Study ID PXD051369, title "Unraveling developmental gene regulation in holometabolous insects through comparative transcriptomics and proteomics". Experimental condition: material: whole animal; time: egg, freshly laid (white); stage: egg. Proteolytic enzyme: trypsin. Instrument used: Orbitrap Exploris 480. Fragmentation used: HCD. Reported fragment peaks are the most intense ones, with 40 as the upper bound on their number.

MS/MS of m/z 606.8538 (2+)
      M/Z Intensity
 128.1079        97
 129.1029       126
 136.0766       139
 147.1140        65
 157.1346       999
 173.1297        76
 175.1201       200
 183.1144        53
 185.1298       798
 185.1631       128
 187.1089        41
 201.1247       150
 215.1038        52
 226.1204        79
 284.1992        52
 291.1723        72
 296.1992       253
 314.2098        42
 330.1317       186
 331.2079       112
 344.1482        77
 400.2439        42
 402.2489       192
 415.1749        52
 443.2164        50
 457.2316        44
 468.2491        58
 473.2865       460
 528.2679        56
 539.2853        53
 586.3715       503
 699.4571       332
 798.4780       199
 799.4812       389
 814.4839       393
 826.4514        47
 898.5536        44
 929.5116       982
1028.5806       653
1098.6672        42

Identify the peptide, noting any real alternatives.
ALVDDLLAAGVR
How sure: 99%

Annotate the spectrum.
a2 at 157.1346, y1 at 175.1201, b2 at 185.1298, int. VD-CO at 187.1089, int. VD at 215.1038, b3 at 284.1992, int. VDD at 330.1317, y3 at 331.2079, int. DDL at 344.1482, y4 at 402.2489, int. LVDD at 443.2164, int. DDLL at 457.2316, y5 at 473.2865, y6 at 586.3715, y7 at 699.4571, y8 at 814.4839, y9 at 929.5116, y10 at 1028.5806

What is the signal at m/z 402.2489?
m/z 402.2489 is identified as y4, representing the last 4 residues (AGVR), charge 1+.

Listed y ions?
y1, y3, y4, y5, y6, y7, y8, y9 and y10.